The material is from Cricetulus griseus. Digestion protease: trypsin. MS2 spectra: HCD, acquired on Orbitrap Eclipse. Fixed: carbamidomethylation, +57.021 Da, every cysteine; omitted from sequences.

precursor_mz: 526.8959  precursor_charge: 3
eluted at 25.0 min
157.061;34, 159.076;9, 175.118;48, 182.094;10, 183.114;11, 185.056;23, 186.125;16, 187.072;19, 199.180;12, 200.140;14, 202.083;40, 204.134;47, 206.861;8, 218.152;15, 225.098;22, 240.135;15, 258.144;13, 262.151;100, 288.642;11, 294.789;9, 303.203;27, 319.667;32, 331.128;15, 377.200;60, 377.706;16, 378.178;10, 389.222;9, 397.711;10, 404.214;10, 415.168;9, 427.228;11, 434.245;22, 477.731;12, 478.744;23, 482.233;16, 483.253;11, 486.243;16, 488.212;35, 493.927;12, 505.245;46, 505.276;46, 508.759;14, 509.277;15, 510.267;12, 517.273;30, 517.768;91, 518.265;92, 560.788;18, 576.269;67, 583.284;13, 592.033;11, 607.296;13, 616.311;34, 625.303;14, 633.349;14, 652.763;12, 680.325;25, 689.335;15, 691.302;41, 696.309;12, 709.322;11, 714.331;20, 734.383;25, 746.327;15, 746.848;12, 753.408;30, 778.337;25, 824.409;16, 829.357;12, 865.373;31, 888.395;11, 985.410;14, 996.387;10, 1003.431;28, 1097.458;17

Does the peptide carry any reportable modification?
Modifications to report: none.

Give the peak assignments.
{"175.118": "y1 +R", "262.151": "y2 +S", "505.245": "y4 +QD", "576.269": "y5 +A", "288.642": "y5++", "691.302": "y6 +D", "778.337": "y7 +S", "865.373": "y8 +S", "996.387": "y9 +M", "1097.458": "y10 +T", "746.327": "y14++", "258.144": "b3 +SGI", "482.233": "b5 +SH", "583.284": "b6 +T", "714.331": "b7 +M", "888.395": "b9 +SS", "1003.431": "b10 +D", "488.212": "y4-NH3", "652.763": "y12-NH3++", "240.135": "b3-H2O", "696.309": "b7-H2O", "985.410": "b10-H2O"}

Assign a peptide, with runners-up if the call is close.
SGISHTMSSDAQDSR [firm]
Probably co-isolated: SNEQKEETQAMVGK [z=3] - b2 202.083, y2 204.134, y3 303.203, b3 331.128, y4 434.245, y7 734.383